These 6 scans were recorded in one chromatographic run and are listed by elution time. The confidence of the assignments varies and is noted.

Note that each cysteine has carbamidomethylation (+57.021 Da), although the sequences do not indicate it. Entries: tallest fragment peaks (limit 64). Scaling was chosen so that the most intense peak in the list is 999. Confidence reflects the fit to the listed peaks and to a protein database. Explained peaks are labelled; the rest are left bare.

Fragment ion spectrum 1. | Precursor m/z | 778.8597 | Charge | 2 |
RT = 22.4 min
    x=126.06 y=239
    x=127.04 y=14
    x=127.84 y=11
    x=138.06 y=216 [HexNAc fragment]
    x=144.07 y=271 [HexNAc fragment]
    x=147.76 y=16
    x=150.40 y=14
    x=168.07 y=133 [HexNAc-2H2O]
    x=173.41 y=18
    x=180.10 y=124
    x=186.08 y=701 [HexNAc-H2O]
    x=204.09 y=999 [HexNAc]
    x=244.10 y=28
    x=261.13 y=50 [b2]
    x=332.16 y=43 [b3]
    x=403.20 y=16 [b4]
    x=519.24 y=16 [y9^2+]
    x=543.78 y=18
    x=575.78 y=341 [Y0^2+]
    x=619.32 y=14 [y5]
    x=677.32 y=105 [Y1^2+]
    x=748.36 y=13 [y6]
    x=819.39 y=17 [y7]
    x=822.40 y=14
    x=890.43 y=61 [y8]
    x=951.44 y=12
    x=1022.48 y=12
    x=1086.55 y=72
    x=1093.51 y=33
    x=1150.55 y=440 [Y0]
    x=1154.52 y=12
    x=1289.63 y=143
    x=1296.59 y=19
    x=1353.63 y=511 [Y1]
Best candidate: IM(ox)AAEQQTSR and O-linked sugar of composition HexNAc2 (+406.159 Da), position not fixed by the fragments, 0.90

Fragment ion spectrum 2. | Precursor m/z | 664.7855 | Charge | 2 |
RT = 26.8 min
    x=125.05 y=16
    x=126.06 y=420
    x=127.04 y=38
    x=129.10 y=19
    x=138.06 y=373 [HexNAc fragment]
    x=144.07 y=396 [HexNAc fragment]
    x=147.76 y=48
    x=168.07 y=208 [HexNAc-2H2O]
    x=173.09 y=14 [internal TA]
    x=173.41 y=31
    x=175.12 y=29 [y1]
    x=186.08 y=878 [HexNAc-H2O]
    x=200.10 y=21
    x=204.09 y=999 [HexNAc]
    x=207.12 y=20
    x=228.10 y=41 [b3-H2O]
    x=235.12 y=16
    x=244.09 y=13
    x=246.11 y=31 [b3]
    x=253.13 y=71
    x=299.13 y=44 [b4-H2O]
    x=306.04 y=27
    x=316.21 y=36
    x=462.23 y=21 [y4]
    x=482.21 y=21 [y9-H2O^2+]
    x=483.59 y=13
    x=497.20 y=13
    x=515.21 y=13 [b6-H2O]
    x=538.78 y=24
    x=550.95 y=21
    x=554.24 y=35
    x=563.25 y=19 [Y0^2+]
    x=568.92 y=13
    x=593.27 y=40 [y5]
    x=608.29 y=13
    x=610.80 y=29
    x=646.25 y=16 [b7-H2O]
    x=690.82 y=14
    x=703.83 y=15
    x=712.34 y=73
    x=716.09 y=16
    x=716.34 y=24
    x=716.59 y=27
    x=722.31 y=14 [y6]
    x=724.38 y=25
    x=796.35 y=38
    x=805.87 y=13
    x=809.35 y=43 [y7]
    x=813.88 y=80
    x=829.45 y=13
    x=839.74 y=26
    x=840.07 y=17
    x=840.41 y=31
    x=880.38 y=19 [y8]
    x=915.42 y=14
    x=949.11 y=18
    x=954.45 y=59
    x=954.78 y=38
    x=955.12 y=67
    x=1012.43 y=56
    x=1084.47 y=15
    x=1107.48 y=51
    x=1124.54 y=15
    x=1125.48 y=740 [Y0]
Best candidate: SGTASEMGTER and O-linked sugar of composition HexNAc1 (+203.079 Da), position not fixed by the fragments, 0.90

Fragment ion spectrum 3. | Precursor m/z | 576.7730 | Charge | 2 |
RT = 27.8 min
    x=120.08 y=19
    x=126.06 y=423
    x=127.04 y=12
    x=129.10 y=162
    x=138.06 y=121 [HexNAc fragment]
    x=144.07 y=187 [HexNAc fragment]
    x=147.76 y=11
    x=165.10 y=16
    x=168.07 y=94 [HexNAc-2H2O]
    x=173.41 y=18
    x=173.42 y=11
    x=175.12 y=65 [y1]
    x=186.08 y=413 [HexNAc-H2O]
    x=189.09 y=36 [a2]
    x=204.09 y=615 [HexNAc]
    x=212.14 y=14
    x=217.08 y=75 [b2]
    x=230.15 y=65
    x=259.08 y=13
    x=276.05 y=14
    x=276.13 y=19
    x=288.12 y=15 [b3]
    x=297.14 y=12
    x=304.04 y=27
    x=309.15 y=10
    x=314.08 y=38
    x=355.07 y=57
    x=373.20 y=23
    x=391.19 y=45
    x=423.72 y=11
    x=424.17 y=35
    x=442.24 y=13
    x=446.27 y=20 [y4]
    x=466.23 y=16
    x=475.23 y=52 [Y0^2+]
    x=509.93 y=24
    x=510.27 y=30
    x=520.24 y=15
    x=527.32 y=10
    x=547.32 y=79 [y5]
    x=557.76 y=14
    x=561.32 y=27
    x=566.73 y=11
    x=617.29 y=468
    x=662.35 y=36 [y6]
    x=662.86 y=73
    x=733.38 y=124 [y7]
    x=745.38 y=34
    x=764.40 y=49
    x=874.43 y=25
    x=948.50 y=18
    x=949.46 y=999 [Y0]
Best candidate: SEADTSAIR + O-linked sugar of composition HexNAc1 (+203.079 Da) (site open), 0.90

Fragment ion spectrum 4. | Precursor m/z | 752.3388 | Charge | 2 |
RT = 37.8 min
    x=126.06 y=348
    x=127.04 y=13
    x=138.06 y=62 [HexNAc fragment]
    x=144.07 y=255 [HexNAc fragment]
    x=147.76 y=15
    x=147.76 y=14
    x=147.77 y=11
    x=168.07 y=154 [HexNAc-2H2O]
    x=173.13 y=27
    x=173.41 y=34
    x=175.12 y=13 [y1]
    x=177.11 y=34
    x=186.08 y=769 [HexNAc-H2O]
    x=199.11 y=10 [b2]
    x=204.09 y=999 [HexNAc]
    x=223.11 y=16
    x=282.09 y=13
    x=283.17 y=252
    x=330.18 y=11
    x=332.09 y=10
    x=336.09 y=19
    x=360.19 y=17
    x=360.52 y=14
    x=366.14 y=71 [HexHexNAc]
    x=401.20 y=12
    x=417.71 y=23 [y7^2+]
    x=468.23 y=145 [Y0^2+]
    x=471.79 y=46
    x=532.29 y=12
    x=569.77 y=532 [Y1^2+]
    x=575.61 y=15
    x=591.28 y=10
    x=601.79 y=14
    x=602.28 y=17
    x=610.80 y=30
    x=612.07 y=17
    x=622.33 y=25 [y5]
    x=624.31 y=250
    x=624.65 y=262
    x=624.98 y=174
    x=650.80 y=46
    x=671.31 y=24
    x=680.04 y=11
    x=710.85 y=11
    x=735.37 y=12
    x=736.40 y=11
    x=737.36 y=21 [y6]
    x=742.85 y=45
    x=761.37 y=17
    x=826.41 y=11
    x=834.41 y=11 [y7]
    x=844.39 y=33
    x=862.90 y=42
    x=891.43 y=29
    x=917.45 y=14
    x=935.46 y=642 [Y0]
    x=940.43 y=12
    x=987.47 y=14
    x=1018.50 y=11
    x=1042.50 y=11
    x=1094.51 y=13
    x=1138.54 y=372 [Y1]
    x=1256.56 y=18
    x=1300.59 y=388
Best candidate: TPDATFQR with O-linked sugar of composition HexNAc2Hex1 (+568.212 Da); the site is not settled, 0.90

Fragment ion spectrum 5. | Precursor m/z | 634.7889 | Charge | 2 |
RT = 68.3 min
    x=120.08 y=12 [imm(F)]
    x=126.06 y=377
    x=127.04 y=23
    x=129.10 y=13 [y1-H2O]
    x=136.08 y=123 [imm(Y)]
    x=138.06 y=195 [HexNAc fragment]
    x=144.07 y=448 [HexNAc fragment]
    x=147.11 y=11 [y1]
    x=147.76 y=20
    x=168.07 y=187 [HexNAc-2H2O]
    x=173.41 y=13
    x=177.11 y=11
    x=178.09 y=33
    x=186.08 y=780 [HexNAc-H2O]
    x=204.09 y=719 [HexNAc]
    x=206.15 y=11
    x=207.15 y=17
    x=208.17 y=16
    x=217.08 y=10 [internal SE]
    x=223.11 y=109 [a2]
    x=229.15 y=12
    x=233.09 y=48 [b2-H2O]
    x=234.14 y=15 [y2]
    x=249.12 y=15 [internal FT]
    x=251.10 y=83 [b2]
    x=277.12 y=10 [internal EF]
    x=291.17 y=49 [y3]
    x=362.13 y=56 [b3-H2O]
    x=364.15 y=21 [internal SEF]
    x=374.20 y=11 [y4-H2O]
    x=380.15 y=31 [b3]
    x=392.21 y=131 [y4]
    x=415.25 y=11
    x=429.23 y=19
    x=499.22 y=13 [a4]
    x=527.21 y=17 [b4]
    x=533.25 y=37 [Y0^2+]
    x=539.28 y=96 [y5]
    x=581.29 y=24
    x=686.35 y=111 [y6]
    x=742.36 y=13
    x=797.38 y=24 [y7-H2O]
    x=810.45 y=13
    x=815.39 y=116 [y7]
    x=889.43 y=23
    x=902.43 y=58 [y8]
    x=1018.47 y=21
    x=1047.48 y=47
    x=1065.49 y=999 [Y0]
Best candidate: YSEFFTGSK and O-linked sugar of composition HexNAc1 (+203.079 Da), position not fixed by the fragments, 0.90

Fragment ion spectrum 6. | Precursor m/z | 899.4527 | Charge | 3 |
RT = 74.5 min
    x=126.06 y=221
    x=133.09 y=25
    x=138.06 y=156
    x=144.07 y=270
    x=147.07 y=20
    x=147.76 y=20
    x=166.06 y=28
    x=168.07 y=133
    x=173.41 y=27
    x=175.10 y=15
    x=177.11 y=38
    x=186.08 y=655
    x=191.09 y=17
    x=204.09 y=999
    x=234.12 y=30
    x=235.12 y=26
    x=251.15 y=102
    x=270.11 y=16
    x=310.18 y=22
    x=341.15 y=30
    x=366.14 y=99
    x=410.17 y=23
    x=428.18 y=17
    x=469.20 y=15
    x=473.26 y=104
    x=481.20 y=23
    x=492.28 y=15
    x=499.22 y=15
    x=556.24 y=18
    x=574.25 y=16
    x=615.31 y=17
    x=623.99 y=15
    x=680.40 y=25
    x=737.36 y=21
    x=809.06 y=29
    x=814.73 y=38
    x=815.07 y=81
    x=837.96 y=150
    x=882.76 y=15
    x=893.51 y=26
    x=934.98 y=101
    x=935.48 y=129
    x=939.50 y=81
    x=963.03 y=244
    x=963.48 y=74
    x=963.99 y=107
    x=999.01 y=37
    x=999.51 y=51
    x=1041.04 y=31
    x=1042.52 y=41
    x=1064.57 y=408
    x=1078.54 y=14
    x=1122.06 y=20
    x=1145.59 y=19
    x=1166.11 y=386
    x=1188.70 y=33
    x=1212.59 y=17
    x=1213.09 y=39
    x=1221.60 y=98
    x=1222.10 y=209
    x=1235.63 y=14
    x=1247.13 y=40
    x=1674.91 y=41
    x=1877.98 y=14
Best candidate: no peptide assigned

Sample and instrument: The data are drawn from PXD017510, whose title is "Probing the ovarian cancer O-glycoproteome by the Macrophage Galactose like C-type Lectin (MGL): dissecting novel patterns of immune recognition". The sample analysed here came from Homo sapiens. Conditions of this sample: strain: OVCAR-3; material: total cell lysate; genotype: COSMC knockout (SimpleCell); medium: RPMI 1640 with 10% fetal calf serum; health: ovarian cancer; extract: VVA lectin weak affinity chromatography Tn-glycopeptide enrichment. Protease: trypsin. Measured on Orbitrap Fusion (HCD).